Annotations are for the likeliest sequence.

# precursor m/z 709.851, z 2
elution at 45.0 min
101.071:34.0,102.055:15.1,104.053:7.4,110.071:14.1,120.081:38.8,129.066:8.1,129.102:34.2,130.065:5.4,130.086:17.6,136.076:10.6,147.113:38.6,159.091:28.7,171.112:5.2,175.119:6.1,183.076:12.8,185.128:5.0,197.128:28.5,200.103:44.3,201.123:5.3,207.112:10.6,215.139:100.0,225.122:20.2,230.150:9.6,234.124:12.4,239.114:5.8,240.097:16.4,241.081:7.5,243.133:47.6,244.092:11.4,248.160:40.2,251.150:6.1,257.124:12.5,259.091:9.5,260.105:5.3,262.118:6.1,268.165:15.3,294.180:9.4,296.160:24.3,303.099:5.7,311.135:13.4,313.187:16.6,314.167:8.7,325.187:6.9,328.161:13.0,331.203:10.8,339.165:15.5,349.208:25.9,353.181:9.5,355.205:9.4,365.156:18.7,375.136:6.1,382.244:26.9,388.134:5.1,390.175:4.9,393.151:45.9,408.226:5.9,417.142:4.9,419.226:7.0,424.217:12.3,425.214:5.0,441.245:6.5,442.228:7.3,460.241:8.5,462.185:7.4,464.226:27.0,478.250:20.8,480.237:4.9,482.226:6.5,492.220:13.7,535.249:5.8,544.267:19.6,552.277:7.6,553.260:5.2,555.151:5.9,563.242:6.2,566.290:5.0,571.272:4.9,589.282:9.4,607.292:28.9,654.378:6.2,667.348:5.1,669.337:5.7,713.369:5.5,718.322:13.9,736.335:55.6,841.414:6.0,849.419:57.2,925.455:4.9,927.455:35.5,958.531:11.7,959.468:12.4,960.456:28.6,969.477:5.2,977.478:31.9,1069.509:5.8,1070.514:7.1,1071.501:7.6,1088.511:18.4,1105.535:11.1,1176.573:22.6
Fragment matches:
m/z 101.071: Imm-Q
m/z 102.055: a(1)
m/z 129.102: y(1)-18
m/z 130.086: y(1)-17
m/z 147.113: y(1)
m/z 185.128: internal-LA
m/z 200.103: internal-AQ
m/z 215.139: a(2)
m/z 225.122: b(2)-18
m/z 230.150: y(2)-18
m/z 241.081: internal-EE-18
m/z 243.133: b(2)
m/z 248.160: y(2)
m/z 257.124: internal-QQ
m/z 259.091: internal-EE
m/z 296.160: b(3)-18
m/z 313.187: internal-LAQ
m/z 314.167: b(3)
m/z 328.161: internal-AQQ
m/z 349.208: y(3)
m/z 388.134: internal-EEE
m/z 424.217: b(4)-18
m/z 425.214: y(7)^2
m/z 441.245: internal-LAQQ
m/z 442.228: b(4)
m/z 460.241: y(4)-18
m/z 478.250: y(4)
m/z 480.237: y(8)-18^2
m/z 544.267: y(9)-18^2
m/z 552.277: b(5)-18
m/z 553.260: b(5)-17
m/z 589.282: y(5)-18
m/z 607.292: y(5)
m/z 718.322: y(6)-18
m/z 736.335: y(6)
m/z 849.419: y(7)
m/z 959.468: y(8)-18
m/z 960.456: y(8)-17
m/z 977.478: y(8)
m/z 1088.511: y(9)-17
m/z 1105.535: y(9)
m/z 1176.573: y(10)
Proposed peptide: ELAQQIEEETTK
Confidence in the match: 99%
Lower-ranked matches: n/a
PTMs: none
Formula: C59H99N15O25
Backbone bonds with an ion: 10 of 11
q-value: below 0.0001
Neutral mass: 1417.687 Da
Order taken from the database: E1-L2

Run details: The analysed material came from Drosophila melanogaster. Enzyme: trypsin. Data were collected with HCD fragmentation on Q Exactive.